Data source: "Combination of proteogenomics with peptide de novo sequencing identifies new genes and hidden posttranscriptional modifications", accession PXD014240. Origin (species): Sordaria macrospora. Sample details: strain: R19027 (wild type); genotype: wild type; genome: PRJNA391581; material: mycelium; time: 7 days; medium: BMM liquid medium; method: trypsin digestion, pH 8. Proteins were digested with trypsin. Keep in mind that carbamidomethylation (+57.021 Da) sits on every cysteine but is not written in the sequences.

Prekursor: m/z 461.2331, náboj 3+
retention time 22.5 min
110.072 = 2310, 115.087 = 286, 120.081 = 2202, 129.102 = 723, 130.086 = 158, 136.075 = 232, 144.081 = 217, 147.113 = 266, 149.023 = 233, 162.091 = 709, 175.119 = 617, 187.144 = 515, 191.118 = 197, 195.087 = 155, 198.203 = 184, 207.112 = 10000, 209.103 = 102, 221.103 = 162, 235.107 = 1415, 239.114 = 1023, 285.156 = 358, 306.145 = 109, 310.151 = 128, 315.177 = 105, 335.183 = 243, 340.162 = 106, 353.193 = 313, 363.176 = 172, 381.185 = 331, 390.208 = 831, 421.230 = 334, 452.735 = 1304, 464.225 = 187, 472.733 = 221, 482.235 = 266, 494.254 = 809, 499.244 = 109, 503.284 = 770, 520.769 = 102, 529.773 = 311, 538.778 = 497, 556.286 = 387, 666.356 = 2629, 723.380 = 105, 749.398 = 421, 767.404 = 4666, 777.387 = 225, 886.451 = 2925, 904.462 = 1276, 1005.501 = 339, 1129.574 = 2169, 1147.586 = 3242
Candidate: SFAATHTYLSQR (prob. 0.99)
Calculated mass: 1380.6786 Da | Precursor error: -0.8 ppm | Explained intensity: 84% | Bonds covered: 8 of 11 | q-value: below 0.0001 | Source protein: L-arabinitol 4-dehydrogenase (SMACR_01577, A0A8S9A1I1) | Position in protein: 215-226 | Neutral mass: 1380.677 Da | Residues whose order the peaks leave open: S1-F2, Y8-L9, S10-Q11
Matched peaks: y1+ = 175.119, y3+ = 390.208, y5+ = 666.356, y6+ = 767.404, y7+ = 904.462, y7++ = 452.735, y8+ = 1005.501, y9++ = 538.778, y10+ = 1147.586, b2+ = 235.107, b3+ = 306.145, y6-H2O+ = 749.398, y7-H2O+ = 886.451, y8-H2O++ = 494.254, y9-H2O++ = 529.773, y10-H2O+ = 1129.574, a2+ = 207.112, internal-TH-H2O = 221.103, internal-TH = 239.114, internal-ATH = 310.151, internal-THT = 340.162, internal-AATH = 381.185, imm(H) = 110.072, imm(F) = 120.081, imm(Y) = 136.075